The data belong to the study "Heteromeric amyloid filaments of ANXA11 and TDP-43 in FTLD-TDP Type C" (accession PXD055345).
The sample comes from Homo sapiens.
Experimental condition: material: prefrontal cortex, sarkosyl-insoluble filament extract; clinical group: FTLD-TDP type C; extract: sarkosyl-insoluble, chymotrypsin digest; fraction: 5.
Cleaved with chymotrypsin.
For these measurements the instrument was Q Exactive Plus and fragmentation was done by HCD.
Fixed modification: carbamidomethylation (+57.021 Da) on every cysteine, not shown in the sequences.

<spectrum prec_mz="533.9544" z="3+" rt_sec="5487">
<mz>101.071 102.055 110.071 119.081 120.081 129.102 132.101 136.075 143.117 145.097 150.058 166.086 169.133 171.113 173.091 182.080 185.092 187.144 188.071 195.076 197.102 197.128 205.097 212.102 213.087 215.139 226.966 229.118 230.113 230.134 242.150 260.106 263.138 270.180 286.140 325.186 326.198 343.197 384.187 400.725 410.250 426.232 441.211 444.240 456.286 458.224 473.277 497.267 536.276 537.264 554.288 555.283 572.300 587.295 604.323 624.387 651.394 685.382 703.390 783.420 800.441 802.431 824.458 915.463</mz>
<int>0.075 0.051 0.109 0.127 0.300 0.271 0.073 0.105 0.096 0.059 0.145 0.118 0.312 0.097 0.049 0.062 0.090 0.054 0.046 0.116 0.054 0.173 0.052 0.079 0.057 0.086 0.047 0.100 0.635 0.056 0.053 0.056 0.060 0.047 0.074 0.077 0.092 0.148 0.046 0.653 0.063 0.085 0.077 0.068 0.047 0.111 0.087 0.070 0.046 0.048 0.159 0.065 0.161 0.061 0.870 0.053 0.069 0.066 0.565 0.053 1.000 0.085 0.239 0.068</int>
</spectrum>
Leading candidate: TQITAGLDPVGRIQM
Match probability: 99%
Modified residues: none | Calculated mass: 1598.8450 Da | Mass error: -2.3 ppm | Organism: Homo sapiens | Precursor neutral mass: 1598.841 Da | Residues the ladder does not order: T1-Q2, A5-G6, G11-Q14
Fragment assignments: 800.441 is y7 | 604.323 is y5 | 400.725 is y7++ | 230.113 is b2 | 703.390 is y6 | 169.133 is internal PV-CO | 197.128 is internal PV | 572.300 is b6 | 554.288 is b6-H2O | 343.197 is b3 | 150.058 is y1 | 229.118 is internal LD | 171.113 is internal GL | 143.117 is internal GL-CO | 215.139 is internal IT | 426.232 is b4-H2O | 212.102 is b2-H2O | 325.186 is b3-H2O | 101.071 is immonium Q | 286.140 is internal GLD | 497.267 is b5-H2O | 651.394 is internal PVGRIQ | 915.463 is y8 | 444.240 is b4 | 685.382 is b7 | 555.283 is b6-NH3 | 410.250 is internal PVGR | 587.295 is y5-NH3 | 145.097 is internal TA-CO | 213.087 is b2-NH3 | 260.106 is y2-H2O | 187.144 is internal IT-CO | 242.150 is internal QI | 783.420 is y7-NH3 | 173.091 is internal TA